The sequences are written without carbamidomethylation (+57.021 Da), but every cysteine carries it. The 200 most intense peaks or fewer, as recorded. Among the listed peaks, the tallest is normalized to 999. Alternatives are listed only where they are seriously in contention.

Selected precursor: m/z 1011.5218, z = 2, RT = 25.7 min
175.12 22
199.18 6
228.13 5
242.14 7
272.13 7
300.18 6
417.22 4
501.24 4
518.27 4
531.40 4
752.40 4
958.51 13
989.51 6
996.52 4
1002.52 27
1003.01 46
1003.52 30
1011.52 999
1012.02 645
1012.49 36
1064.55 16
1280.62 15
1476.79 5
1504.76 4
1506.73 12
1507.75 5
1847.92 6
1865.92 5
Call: LNASISRSEGNYIVTGANR
How sure: fairly confident, 90%
PTMs: none | Calculated mass: 2021.0290 Da | Mass error: +0.0 ppm | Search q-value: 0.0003 | Protein: Uncharacterized protein (MXAN_4860, Q1D2V4) | Residues: 267-285 | Organism: Myxococcus xanthus | Neutral mass: 2021.029 Da
Assignments: prec++ 1011.52 | prec++ M+1 1012.02 | prec-NH3++ 1003.01 | prec-NH3++ M+1 1003.52 | prec-H2O++ 1002.52 | y1 175.12 | y10 1064.55 | y12 1280.62 | b9 958.51 | y14-NH3 1506.73 | y2-NH3 272.13 | b18 1847.92 | y9-H2O 989.51 | b2 228.13 | y14-NH3 M+1 1507.75 | a14 1476.79 | b14 1504.76 | y5 518.27 | y4 417.22 | y5-NH3 501.24

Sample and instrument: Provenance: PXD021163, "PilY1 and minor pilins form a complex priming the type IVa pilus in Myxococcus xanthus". Source species: Myxococcus xanthus DK 1622. Sample details: strain: DK1622 derivative. The proteins were cleaved with trypsin. Data acquired on Q Exactive.